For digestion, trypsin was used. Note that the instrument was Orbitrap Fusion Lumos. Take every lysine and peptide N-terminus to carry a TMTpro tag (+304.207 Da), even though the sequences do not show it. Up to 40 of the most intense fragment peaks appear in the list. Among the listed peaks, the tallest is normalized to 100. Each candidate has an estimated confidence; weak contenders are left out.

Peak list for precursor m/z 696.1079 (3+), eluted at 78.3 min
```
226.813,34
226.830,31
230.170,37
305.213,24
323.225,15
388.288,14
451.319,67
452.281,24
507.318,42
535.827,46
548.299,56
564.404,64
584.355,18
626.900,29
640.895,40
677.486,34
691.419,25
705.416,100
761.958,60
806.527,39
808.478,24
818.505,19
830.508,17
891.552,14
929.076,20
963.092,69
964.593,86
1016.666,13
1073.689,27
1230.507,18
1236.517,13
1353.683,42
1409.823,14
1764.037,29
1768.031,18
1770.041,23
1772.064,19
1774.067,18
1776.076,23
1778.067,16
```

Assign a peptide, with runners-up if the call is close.
- FKEGPIEILK: 0.99

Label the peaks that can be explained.
y1+ = 451.319, y2+ = 564.404, y3+ = 677.486, y4+ = 806.527, y6+ = 1016.666, y7+ = 1073.689, b1+ = 452.281, b3++ = 507.318, b4++ = 535.827, b5++ = 584.355, b6++ = 640.895, b7+ = 1409.823, b7++ = 705.416, b8++ = 761.958, b9++ = 818.505, cleaved tag = 305.213

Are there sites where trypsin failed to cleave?
Missed cleavage count: 1; located after K2.

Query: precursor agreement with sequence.
0.0 ppm, based on a calculated m/z of 696.1079.